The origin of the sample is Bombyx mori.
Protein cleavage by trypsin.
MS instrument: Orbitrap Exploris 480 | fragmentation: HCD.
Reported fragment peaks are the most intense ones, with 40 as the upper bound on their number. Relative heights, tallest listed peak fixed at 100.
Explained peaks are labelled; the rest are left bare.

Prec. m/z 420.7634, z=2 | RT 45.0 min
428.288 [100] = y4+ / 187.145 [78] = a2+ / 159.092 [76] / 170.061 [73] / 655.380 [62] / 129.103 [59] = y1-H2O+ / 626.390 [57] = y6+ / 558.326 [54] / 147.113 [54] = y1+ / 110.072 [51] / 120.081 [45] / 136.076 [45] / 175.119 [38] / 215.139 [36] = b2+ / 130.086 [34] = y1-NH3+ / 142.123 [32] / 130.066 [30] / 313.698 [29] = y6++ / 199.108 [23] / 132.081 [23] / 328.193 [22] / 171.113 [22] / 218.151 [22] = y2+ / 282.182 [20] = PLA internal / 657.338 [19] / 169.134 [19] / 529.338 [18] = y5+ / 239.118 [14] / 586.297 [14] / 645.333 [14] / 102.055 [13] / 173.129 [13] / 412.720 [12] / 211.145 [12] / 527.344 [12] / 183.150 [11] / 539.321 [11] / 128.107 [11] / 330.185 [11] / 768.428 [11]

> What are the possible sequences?
ITPTPLAK
Posterior probability: 99%